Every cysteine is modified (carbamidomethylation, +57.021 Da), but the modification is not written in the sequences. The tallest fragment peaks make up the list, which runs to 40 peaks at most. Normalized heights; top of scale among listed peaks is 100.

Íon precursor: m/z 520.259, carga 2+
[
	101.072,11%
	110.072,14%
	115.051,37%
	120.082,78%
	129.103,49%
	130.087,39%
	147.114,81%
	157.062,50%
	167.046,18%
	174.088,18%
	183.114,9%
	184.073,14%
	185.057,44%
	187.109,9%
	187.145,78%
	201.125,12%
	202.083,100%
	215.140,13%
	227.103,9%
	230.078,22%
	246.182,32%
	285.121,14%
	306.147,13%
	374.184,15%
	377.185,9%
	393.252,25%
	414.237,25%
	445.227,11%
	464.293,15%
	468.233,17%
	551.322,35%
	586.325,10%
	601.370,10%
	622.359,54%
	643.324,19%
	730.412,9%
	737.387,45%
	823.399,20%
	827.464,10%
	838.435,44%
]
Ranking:
- SNTDASAFVK | high
Monoisotopic mass: 1038.4982 Da
Share of listed intensity explained: 64%
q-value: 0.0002
Observed mass: 1038.503 Da
Residues whose order the peaks leave open: S1-N2
Annotated peaks: 120.082: imm F, 129.103: y1-H2O, 130.087: y1-NH3, 147.114: y1, 174.088: a2, 184.073: b2-H2O, 185.057: b2-NH3, 202.083: b2, 246.182: y2, 285.121: b3-H2O, 306.147: internal SAF, 377.185: internal ASAF, 393.252: y3, 464.293: y4, 468.233: y9-NH3++, 551.322: y5, 622.359: y6, 737.387: y7, 838.435: y8

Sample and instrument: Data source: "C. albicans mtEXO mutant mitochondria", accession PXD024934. The specimen is from Candida albicans. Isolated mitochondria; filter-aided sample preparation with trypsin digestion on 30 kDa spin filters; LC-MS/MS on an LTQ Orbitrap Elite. enzyme=trypsin. Setup: LTQ Orbitrap Elite, HCD.